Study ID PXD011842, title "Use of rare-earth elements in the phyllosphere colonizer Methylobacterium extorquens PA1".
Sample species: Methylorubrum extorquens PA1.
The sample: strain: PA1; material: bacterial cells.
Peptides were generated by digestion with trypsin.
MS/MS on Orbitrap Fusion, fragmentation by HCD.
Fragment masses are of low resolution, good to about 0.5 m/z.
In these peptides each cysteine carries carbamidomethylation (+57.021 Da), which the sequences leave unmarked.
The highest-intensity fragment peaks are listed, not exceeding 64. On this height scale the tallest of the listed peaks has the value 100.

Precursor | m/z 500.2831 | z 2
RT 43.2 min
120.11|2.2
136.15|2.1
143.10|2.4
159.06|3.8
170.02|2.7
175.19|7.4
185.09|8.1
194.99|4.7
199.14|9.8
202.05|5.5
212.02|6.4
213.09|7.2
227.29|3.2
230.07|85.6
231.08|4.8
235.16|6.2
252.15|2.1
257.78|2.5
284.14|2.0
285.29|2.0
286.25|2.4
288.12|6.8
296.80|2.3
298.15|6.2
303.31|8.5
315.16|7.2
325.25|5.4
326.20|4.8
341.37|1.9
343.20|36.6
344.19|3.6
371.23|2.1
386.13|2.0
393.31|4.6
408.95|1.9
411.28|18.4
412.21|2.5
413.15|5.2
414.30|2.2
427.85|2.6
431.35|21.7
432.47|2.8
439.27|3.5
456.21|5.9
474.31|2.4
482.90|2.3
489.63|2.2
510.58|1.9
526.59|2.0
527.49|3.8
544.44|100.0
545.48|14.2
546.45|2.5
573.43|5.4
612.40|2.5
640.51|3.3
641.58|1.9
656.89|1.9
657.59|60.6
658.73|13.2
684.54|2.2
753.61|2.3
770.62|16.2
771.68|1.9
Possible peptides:
* DNLILQQR	0.99
PTMs: none
Theoretical neutral mass: 998.5509 Da
Cleavages seen: 6 of 7
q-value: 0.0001
Protein: DNA-directed RNA polymerase subunit beta' (rpoC, A9W8N9)
Protein's organism: Methylorubrum extorquens
Neutral mass: 998.552 Da
Assigned peaks: [(175.19, "y(1)"), (303.31, "y(2)"), (431.35, "y(3)"), (544.44, "y(4)"), (657.59, "y(5)"), (770.62, "y(6)"), (230.07, "b(2)"), (343.20, "b(3)"), (285.29, "y(2)-H2O"), (286.25, "y(2)-NH3"), (527.49, "y(4)-NH3"), (640.51, "y(5)-NH3"), (753.61, "y(6)-NH3"), (213.09, "b(2)-NH3"), (325.25, "b(3)-H2O"), (439.27, "b(4)-NH3"), (432.47, "y(3) M+1"), (545.48, "y(4) M+1"), (658.73, "y(5) M+1"), (771.68, "y(6) M+1")]